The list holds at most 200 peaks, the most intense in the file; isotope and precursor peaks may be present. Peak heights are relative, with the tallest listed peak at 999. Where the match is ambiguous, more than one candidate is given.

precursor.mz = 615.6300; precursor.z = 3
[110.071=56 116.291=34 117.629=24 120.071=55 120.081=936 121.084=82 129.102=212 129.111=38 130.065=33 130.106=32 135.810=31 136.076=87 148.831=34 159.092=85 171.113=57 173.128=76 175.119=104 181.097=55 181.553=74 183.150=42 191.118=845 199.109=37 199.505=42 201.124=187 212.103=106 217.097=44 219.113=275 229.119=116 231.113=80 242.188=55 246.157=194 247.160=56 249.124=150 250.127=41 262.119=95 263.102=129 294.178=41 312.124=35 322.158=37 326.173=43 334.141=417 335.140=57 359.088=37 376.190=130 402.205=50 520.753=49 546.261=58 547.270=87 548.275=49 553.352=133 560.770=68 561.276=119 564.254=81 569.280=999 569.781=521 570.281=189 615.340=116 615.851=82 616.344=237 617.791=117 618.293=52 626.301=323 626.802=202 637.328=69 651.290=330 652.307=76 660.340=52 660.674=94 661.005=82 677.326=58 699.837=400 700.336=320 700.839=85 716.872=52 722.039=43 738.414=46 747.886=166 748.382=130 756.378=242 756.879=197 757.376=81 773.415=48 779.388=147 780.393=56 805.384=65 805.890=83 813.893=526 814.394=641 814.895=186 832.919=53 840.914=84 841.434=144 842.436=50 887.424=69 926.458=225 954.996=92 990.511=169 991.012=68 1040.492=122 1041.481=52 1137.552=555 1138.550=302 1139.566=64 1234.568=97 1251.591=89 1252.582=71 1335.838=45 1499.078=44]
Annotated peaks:
- 175.119: y1
- 564.254: y4
- 651.290: y5
- 779.388: y6
- 926.458: y7
- 1040.492: y8
- 520.753: y8 2+
- 1137.552: y9
- 569.280: y9 2+
- 1251.591: y10
- 626.301: y10 2+
- 699.837: y11 2+
- 756.378: y12 2+
- 813.893: y13 2+
- 887.424: y14 2+
- 219.113: b2
- 334.141: b3
- 805.384: b7
- 560.770: y9-NH3 2+
- 1234.568: y10-NH3
- 617.791: y10-NH3 2+
- 191.118: a2
- 201.124: int DL-CO
- 212.103: int NP
- 229.119: int DL
- 262.119: int FN
- 263.102: int FD
- 376.190: int FDL
- 120.081: imm F
- 121.084: imm F isotope
- 569.781: y9 2+ isotope
- 570.281: y9 2+ 2nd isotope
- 618.293: y10-NH3 2+ isotope
- 626.802: y10 2+ isotope
- 700.336: y11 2+ isotope
- 700.839: y11 2+ 2nd isotope
- 756.879: y12 2+ isotope
- 757.376: y12 2+ 2nd isotope
- 780.393: y6 isotope
- 814.394: y13 2+ isotope
- 814.895: y13 2+ 2nd isotope
- 1138.550: y9 isotope
First choice: AFDLFNPNFKSTC[+57.0215]QR (confidence 99%)
Modified residues: carbamidomethylation on C13
Elemental formula: C82H121N23O24S
Bond coverage: 12 of 14
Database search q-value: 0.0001
Protein: Small ribosomal subunit protein mS23 (MRPS23, Q9Y3D9)
Residues: 84-98
Neutral mass: 1843.868 Da

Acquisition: This one is from Homo sapiens. The protease here was trypsin. Instrument: Orbitrap Eclipse, HCD.